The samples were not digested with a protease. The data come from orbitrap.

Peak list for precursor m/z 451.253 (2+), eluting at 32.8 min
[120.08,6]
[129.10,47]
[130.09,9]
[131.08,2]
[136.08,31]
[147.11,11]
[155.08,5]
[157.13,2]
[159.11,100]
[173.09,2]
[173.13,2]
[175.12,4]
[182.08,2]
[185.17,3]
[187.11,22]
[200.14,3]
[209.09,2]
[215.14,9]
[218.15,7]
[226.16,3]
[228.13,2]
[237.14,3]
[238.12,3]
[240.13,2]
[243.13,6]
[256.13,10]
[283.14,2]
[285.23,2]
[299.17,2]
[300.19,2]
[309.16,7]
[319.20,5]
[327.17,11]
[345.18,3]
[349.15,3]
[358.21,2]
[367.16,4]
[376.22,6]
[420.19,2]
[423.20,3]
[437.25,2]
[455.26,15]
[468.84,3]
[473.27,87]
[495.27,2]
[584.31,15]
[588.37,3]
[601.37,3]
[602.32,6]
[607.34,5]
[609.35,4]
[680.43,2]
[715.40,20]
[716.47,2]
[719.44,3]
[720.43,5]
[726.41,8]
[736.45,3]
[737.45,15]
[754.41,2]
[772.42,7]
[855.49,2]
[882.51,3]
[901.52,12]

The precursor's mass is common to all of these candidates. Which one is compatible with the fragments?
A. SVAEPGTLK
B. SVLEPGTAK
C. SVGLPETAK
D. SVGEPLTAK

SVLEPGTAK, labeled B.

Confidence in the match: very strong, 99%
Ion assignments: 129.10 [y1-18], 130.09 [y1-17], 147.11 [y1], 155.08 [internal-PG], 159.11 [a2], 173.09 [internal-TA], 187.11 [b2], 200.14 [y2-18], 215.14 [internal-LE-28], 218.15 [y2], 228.13 [y5-18^2], 237.14 [y5^2], 238.12 [internal-PGT-18], 243.13 [internal-LE], 256.13 [internal-PGT], 300.19 [b3], 319.20 [y3], 327.17 [internal-PGTA], 358.21 [y4-18], 376.22 [y4], 455.26 [y5-18], 473.27 [y5], 584.31 [y6-18], 602.32 [y6], 715.40 [y7]